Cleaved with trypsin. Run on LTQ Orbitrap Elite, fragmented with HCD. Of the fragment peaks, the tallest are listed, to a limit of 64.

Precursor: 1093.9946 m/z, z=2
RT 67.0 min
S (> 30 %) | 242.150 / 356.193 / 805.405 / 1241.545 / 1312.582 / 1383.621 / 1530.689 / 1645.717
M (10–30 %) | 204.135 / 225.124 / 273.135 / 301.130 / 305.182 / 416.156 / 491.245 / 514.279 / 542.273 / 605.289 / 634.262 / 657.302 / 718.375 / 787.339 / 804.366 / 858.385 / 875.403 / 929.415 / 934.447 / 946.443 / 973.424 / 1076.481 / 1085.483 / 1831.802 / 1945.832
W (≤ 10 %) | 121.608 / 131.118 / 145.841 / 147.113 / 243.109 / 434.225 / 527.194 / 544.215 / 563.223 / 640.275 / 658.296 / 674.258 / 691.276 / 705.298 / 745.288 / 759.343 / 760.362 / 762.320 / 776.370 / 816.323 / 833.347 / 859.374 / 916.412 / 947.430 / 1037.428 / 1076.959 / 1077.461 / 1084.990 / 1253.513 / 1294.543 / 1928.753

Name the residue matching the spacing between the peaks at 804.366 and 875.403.
Gap 71.037: alanine (A), residue mass 71.037.

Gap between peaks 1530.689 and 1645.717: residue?
They sit 115.028 apart, and that matches aspartate (D) (residue mass 115.027).

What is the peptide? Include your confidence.
IQNWDFAAFC(cam)ESLNGETGK
Conf.: 0.99

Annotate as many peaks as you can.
[(147.113, "y(1)+"), (204.135, "y(2)+"), (225.124, "b(2)-NH3+"), (242.150, "b(2)+"), (243.109, "QN internal"), (273.135, "NW-CO internal"), (301.130, "NW internal"), (305.182, "y(3)+"), (356.193, "b(3)+"), (416.156, "NWD internal"), (434.225, "y(4)+"), (491.245, "y(5)+"), (514.279, "a(4)+"), (542.273, "b(4)+"), (544.215, "QNWD internal"), (563.223, "NWDF internal"), (605.289, "y(6)+"), (640.275, "b(5)-NH3+"), (657.302, "b(5)+"), (718.375, "y(7)+"), (776.370, "a(6)+"), (787.339, "b(6)-NH3+"), (804.366, "b(6)+"), (805.405, "y(8)+"), (858.385, "b(7)-NH3+"), (875.403, "b(7)+"), (929.415, "b(8)-NH3+"), (934.447, "y(9)+"), (946.443, "b(8)+"), (973.424, "y(17)++"), (1076.481, "b(9)-NH3+"), (1077.461, "y(10)-NH3+"), (1084.990, "prec-H2O++"), (1085.483, "prec-NH3++"), (1241.545, "y(11)+"), (1312.582, "y(12)+"), (1383.621, "y(13)+"), (1530.689, "y(14)+"), (1645.717, "y(15)+"), (1831.802, "y(16)+"), (1945.832, "y(17)+")]